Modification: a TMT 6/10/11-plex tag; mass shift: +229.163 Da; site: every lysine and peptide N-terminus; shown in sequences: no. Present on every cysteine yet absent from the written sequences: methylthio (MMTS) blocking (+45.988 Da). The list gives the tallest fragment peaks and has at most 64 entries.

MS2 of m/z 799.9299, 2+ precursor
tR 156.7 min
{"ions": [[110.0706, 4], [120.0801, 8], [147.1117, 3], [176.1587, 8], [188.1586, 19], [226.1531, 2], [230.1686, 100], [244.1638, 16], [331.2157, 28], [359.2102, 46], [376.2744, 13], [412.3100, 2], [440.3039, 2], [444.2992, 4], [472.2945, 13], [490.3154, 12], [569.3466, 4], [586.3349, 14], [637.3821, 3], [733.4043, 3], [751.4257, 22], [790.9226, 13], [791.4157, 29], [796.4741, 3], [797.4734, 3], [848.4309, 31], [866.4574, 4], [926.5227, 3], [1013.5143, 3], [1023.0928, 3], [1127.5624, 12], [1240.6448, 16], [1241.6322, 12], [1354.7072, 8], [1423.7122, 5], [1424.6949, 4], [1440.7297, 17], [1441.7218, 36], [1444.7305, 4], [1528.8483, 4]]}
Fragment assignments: 376.2744 (y1 +K), 490.3154 (y2 +N), 637.3821 (y3 +F), 751.4257 (y4 +N), 866.4574 (y5 +D), 1013.5143 (y6 +F), 1127.5624 (y7 +N), 1240.6448 (y8 +I), 359.2102 (b1 +E), 472.2945 (b2 +I), 586.3349 (b3 +N), 733.4043 (b4 +F), 848.4309 (b5 +D), 331.2157 (a1), 444.2992 (a2), 790.9226 (p-H2O++), 791.4157 (p-NH3++), 120.0801 (imm F), 230.1686 (whole tag)
First choice: EINFDNFNK
Estimated confidence: 99%
Competing matches: nothing close
PTMs: only the fixed ones
Theoretical neutral mass: 1597.8506 Da
Intensity explained: 70%
Bonds covered: 8 of 8
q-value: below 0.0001
Source protein: Plasminogen activator inhibitor 2 type A (Serpinb2, P29524)
Species: Rattus norvegicus
Stretches of unproven order: none

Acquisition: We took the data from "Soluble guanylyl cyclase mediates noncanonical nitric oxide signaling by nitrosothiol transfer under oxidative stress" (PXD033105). The study covers Mus musculus and Rattus norvegicus. The proteins were cleaved with trypsin. The data come from Q Exactive HF.